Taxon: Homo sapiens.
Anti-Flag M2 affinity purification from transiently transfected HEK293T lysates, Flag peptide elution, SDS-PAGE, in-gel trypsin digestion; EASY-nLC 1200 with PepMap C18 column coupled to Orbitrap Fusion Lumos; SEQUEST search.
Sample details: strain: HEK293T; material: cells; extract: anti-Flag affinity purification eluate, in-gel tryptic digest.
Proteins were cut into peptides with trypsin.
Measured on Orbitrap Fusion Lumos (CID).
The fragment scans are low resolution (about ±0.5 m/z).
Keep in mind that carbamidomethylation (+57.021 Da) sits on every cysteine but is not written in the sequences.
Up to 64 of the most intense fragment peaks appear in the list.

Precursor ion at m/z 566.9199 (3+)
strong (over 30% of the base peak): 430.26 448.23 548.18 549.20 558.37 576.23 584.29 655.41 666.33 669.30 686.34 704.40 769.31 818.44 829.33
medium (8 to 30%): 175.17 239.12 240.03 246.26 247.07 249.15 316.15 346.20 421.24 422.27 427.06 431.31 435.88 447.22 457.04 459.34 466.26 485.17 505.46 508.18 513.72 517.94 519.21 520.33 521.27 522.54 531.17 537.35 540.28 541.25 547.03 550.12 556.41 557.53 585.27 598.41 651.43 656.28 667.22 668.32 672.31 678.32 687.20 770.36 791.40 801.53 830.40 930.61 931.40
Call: THM(+15.99)VVANTM(+31.99)EDFQK
Est. probability: 0.90
Elemental formula: C70H111N19O26S2
Theoretical neutral mass: 1697.7389 Da
Error: -0.6 ppm
Measured neutral mass: 1697.738 Da
Fragment ions: 239.12 b2, 422.27 y3, 435.88 b8²⁺, 485.17 b4, 537.35 y4, 558.37 y9²⁺, 584.29 b5, 585.27 b5+i, 655.41 b6, 656.28 b6+i, 666.33 y5, 667.22 y5+i, 769.31 b7, 770.36 b7+i, 829.33 y6, 830.40 y6+i